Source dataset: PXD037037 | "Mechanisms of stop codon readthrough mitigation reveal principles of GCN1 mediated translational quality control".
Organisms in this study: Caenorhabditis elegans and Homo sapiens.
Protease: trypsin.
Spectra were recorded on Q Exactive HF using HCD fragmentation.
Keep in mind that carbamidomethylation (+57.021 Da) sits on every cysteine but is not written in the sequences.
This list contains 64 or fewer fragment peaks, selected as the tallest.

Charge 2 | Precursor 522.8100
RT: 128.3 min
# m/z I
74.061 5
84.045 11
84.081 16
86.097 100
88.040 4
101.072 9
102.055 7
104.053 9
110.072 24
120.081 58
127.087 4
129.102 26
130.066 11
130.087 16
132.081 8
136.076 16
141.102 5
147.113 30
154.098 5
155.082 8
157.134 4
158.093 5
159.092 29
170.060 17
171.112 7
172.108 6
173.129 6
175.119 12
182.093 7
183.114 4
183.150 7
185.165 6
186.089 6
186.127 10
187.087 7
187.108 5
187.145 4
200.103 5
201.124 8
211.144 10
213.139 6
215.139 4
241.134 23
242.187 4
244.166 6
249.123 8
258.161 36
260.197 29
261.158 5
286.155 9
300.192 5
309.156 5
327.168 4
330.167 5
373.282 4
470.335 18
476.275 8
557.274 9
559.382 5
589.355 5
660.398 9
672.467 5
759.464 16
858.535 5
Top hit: WVVALSELK 0.99
Mods: none
Formula: C50H81N11O13
Calculated monoisotopic mass: 1043.6015 Da
Precursor error: +3.7 ppm
Cleavages seen: 7 of 8
Order not fixed by the main ion series: S6-E7
Peak identities: [(86.097, "imm(L/I)"), (258.161, "a2"), (147.113, "y1"), (159.092, "imm(W)"), (260.197, "y2"), (129.102, "y1-H2O"), (84.081, "imm(K-NH3)"), (759.464, "y7"), (130.087, "y1-NH3"), (84.045, "imm(E-H2O)"), (286.155, "b2"), (660.398, "y6"), (476.275, "y4"), (102.055, "imm(E)"), (858.535, "y8"), (330.167, "int. LSE"), (589.355, "y5"), (242.187, "y2-H2O")]